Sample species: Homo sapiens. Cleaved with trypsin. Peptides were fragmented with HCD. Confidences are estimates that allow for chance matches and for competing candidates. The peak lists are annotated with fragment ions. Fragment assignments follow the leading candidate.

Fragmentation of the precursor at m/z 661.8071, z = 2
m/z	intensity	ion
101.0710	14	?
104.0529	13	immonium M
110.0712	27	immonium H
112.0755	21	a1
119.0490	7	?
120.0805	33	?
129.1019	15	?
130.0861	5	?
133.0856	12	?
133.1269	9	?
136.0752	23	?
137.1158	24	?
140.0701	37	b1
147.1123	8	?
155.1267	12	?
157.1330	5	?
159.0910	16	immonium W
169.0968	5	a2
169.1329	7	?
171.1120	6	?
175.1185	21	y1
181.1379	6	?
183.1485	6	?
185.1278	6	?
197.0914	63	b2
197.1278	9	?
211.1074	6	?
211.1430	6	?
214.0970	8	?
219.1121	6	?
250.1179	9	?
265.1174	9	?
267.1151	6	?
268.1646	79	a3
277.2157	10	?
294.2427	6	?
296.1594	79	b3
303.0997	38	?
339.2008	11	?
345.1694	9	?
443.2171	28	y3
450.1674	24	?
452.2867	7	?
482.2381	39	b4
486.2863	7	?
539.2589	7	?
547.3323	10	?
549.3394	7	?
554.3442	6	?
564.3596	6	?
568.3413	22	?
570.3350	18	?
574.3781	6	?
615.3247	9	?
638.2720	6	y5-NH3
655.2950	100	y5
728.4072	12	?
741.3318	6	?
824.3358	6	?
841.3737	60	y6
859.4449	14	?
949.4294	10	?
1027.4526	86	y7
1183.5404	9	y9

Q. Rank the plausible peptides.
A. [Acetyl]-PGVWWPDMHR
Assignment confidence: 0.99

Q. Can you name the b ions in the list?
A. b1, b2, b3 and b4.

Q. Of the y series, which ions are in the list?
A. y1, y3, y5, y6, y7 and y9.

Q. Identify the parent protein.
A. Xaa-Pro dipeptidase (PEPD, P12955), residues 322 to 331.